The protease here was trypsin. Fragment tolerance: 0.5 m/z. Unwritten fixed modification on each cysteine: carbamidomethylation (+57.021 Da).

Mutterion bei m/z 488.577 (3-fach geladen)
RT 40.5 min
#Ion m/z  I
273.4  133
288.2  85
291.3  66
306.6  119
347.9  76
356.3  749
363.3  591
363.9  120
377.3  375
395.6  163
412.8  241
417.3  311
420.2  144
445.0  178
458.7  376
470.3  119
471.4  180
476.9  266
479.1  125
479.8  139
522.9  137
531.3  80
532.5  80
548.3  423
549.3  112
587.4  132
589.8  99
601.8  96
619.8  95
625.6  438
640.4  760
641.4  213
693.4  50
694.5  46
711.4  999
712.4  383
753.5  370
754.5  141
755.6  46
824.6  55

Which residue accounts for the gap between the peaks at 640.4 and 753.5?
The interval measures 113.1 and matches leucine or isoleucine (L/I), residue mass 113.1.

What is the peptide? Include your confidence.
SGKGFYIYQEGSK (99%)

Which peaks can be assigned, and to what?
291.3 → y3
356.3 → y6++
377.3 → b7++
412.8 → y7++
420.2 → y4
458.7 → b8++
522.9 → b9++
531.3 → y5-NH3
548.3 → y5
549.3 → y5 M+1
587.4 → b10++ or y10-H2O++
640.4 → b6
641.4 → b6 M+1
693.4 → y6-H2O
711.4 → y6
712.4 → y6 M+1
753.5 → b7
754.5 → b7 M+1
824.6 → y7

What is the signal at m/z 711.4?
m/z 711.4 is labelled y6, which refers to the last 6 residues (YQEGSK), charge 1+.

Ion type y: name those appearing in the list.
y3, y4, y5, y6 and y7.